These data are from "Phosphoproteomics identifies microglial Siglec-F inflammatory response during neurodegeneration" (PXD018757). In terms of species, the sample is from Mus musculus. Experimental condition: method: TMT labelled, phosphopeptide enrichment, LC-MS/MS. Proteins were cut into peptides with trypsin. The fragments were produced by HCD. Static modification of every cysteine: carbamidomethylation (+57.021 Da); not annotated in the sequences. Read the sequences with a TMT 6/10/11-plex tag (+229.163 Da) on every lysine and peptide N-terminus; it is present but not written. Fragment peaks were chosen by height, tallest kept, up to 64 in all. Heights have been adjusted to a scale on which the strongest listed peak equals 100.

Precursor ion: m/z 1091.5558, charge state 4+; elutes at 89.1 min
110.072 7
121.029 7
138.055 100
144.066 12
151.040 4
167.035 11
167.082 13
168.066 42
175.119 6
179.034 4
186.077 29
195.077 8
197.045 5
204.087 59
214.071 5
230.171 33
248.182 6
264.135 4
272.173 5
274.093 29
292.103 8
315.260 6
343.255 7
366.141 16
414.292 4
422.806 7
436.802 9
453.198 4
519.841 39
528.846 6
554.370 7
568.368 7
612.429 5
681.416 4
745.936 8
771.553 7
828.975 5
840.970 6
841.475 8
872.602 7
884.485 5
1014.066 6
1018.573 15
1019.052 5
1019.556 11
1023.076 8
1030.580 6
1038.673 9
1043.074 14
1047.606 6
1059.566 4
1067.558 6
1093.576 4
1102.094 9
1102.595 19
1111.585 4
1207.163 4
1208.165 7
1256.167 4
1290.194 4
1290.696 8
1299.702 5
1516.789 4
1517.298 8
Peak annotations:
- 110.07: immonium H
- 175.12: y1
- 230.17: whole tag
- 272.17: y2
- 315.26: a1
- 343.26: b1
- 414.29: b2
- 436.80: b4++
- 453.20: int PPEE
- 519.84: b6-H3PO4++
- 568.37: b7-H3PO4++
- 681.42: b9-H3PO4++
- 745.94: b10-H3PO4++
- 771.55: b3
- 840.97: y16++
- 841.48: y16++ 13C
- 872.60: b4
- 884.49: y17++
- 1019.05: y20++
- 1019.56: y20++ 13C
- 1030.58: y10-NH3
- 1038.67: b6-H3PO4
- 1047.61: y10
- 1102.09: y22-H3PO4++
- 1102.60: y22-H3PO4++ 13C
- 1207.16: y24-H3PO4++
Call: IAKTPS[+79.9663]PPEEPS[+79.9663]PLPS[+79.9663]PTASPNHTLAPASPAPVRPR
Match confidence: leaning
Lower-ranked matches: none